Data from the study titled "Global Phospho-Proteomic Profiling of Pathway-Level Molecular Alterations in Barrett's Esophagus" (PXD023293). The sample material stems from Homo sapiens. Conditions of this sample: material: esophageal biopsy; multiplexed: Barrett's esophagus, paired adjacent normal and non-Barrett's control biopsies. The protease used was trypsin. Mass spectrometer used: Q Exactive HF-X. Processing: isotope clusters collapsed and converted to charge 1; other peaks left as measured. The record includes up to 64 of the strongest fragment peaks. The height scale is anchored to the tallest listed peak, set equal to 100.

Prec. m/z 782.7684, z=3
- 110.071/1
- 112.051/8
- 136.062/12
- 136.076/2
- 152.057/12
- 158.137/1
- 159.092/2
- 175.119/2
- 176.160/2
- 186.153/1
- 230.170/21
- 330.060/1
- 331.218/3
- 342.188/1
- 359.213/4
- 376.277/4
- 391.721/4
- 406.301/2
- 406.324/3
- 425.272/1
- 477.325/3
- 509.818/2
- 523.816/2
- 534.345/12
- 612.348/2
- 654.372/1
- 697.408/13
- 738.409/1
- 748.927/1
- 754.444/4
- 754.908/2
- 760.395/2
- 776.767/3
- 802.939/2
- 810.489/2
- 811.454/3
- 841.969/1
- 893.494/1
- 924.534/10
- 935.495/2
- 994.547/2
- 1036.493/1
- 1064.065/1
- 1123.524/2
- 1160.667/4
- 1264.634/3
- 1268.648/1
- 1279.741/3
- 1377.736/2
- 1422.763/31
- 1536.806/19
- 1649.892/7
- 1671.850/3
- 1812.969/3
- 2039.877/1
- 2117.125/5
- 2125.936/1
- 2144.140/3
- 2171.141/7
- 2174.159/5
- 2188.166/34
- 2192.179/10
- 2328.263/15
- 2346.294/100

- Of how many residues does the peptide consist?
  Residue count: 14.

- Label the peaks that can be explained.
  376.277: y1; 477.325: y2; 534.345: y3; 697.408: y4; 810.489: y5; 924.534: y6; 893.494: y11^2; 994.547: y13^2; 359.213: b1; 523.816: b5^2; 1160.667: b6; 654.372: b7^2; 1422.763: b8; 1536.806: b9; 1649.892: b10; 1812.969: b11; 935.495: b12^2; 760.395: b9-NH3^2; 331.218: a1; 776.767: precursor-H2O^3; 2346.294: precursor; 136.076: imm(Y); 230.170: intact tag

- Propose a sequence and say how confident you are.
  1) (+229.16)-ETTQK(+229.16)NFN(+0.98)NLYGTK(+229.16), 98%

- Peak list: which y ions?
  y1, y2, y3, y4, y5, y6, y11 and y13.

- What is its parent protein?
  Tripartite motif-containing protein 29 (TRIM29, Q14134), residues 496 to 509.